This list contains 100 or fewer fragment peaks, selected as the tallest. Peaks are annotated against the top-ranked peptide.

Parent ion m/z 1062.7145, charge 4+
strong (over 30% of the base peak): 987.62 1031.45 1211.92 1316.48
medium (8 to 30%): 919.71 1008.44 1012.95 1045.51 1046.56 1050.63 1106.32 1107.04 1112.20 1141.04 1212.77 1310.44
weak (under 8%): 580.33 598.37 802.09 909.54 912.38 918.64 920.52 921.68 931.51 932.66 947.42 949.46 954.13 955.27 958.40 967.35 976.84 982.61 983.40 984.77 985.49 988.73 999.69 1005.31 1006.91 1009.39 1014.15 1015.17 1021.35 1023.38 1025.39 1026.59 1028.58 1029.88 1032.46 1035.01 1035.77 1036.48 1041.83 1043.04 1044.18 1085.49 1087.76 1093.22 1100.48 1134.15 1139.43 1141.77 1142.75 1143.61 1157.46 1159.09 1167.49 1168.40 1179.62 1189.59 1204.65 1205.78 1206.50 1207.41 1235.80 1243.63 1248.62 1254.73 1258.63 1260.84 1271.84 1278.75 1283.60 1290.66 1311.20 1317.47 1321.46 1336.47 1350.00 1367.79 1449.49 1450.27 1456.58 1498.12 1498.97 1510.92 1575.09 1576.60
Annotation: 912.38 [y8] | 1031.45 [y28+++] | 1112.20 [y31+++] | 1211.92 [y34+++] | 1100.48 [b11] | 1157.46 [b12]
Possible peptides:
1) NSTPSEPDSGQGPPPEEEEGEEEAAKEEAEAQGVRDHESL [fairly confident]
Modified residues: none; Calculated mass: 4246.8170 Da; Explained intensity: 20%; Cleavages seen: 5 of 39; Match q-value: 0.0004; Source protein: Hepatoma-derived growth factor (Hdgf, Q8VHK7); Location: 198-237; Order not fixed by the main ion series: N1-E6, P7-S9, G10-Q11, P13-Q32, G33-L40

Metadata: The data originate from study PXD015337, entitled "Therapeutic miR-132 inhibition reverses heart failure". Sample source (organism): Rattus norvegicus. Protease for the digest: trypsin. Instrument for these spectra: Orbitrap Fusion Lumos. The fragment scans are low resolution (about ±0.5 m/z).